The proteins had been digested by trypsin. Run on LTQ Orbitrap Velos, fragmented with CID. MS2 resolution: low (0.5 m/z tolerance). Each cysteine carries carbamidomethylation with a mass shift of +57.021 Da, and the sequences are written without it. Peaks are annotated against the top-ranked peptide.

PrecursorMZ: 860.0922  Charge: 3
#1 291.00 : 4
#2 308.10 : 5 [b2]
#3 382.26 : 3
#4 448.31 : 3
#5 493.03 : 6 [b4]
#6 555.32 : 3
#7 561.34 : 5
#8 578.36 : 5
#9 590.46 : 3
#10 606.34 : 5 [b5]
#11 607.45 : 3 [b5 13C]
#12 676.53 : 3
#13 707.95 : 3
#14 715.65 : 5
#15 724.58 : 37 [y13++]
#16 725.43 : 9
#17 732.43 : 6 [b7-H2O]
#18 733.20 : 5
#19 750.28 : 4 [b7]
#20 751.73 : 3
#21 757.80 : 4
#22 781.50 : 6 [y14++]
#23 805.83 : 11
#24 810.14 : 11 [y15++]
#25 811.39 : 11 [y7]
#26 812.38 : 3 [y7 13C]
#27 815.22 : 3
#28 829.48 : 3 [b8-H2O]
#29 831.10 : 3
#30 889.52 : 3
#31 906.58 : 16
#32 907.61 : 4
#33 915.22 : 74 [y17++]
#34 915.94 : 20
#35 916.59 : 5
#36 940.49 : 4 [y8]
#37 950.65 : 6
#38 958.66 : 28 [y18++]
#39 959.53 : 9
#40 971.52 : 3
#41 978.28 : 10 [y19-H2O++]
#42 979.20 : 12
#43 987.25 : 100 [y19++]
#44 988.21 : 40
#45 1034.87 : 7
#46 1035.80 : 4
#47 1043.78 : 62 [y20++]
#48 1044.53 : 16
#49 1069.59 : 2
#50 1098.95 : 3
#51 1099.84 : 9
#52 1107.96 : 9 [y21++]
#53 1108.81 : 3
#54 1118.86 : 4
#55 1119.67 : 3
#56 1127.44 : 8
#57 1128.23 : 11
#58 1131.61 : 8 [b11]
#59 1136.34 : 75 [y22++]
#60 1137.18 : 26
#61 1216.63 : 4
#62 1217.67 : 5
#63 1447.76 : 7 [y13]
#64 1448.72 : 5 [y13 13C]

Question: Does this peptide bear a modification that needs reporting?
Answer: No reportable modification.

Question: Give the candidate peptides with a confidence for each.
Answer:
* FCGQLGSPLGNPPGKKEFMSQGNK | 0.99

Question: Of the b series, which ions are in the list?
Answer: b2, b4, b5, b7 and b11.